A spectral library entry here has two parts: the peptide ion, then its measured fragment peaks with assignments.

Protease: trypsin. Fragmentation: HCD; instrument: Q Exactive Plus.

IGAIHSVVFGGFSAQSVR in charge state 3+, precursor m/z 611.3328
* mz: 120.081, int: 100 imm(F)
* mz: 129.066, int: 2 GA internal
* mz: 129.102, int: 18
* mz: 130.065, int: 3
* mz: 130.086, int: 6
* mz: 131.082, int: 6 SA-CO internal
* mz: 132.081, int: 3
* mz: 136.076, int: 14
* mz: 141.066, int: 2 SA-H2O internal
* mz: 141.102, int: 4
* mz: 143.118, int: 10 a2
* mz: 147.113, int: 6
* mz: 155.082, int: 3
* mz: 155.118, int: 2
* mz: 157.097, int: 3
* mz: 157.134, int: 4 AI-CO internal
* mz: 158.093, int: 2 y1-NH3
* mz: 159.077, int: 6 SA internal
* mz: 159.092, int: 7
* mz: 159.113, int: 3
* mz: 169.097, int: 4
* mz: 169.134, int: 4
* mz: 171.113, int: 7 b2
* mz: 173.128, int: 7
* mz: 175.119, int: 19 y1
* mz: 177.102, int: 8 FG-CO internal
* mz: 183.150, int: 3
* mz: 185.128, int: 2 AI internal
* mz: 185.165, int: 3
* mz: 187.145, int: 6
* mz: 197.129, int: 6
* mz: 199.181, int: 3
* mz: 200.140, int: 2
* mz: 201.124, int: 6
* mz: 204.136, int: 2
* mz: 205.098, int: 7 FG internal
* mz: 207.113, int: 3 FS-CO internal
* mz: 211.144, int: 4
* mz: 215.140, int: 4
* mz: 217.098, int: 2 FS-H2O internal
* mz: 219.149, int: 2
* mz: 226.118, int: 3
* mz: 231.115, int: 2
* mz: 233.165, int: 4
* mz: 234.124, int: 3
* mz: 235.106, int: 2 FS internal
* mz: 242.150, int: 3 b3
* mz: 244.166, int: 2
* mz: 261.160, int: 3
* mz: 262.117, int: 6 FGG internal
* mz: 274.103, int: 2
* mz: 274.187, int: 2 y2
* mz: 286.140, int: 3
* mz: 361.218, int: 4 y3
* mz: 381.193, int: 4
* mz: 418.220, int: 3
* mz: 470.504, int: 2
* mz: 489.277, int: 3 y4
* mz: 560.316, int: 3 y5
* mz: 647.347, int: 8 y6
* mz: 879.454, int: 2
* mz: 880.454, int: 2
* mz: 908.457, int: 3 y9
* mz: 1881.785, int: 2
Chance of being right: 99%